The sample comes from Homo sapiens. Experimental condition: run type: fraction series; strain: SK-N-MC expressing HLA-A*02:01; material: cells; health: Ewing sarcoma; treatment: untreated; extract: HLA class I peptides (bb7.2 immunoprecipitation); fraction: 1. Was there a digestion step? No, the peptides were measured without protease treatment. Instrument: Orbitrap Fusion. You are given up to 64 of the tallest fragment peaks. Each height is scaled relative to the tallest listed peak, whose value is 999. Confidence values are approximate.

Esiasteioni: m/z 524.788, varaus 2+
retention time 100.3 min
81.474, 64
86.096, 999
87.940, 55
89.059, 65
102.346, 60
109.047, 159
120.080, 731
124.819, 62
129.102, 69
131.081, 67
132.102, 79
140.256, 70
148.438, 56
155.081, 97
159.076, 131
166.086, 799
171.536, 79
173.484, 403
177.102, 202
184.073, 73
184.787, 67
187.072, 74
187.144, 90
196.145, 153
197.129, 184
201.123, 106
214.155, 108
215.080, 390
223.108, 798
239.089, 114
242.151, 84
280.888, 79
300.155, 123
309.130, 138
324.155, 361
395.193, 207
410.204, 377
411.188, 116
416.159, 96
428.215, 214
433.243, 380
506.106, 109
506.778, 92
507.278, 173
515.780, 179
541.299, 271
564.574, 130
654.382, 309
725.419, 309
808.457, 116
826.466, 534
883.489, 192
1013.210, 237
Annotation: y1 166.086, y2 223.108, y3 324.155, y4 395.193, b2 242.151, b4 428.215, b5 541.299, b6 654.382, b7 725.419, b8 826.466, b9 883.489, b4-H2O 410.204, b4-NH3 411.188, b8-H2O 808.457, a2 214.155, prec-H2O++ 515.780, internal TG-CO 131.081, internal TG 159.076, internal AD 187.072, internal LAD 300.155, immonium L/I 86.096, immonium F 120.080
Suggested sequence: QLADIIATGF
Confidence: 99%
Chemical formula: C48H77N11O15; Calculated mass: 1047.5601 Da; Explained intensity: 63%; Bond coverage: 7 of 9; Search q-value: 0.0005; Measured neutral mass: 1047.561 Da; Order not fixed by the main ion series: Q1-L2, A3-D4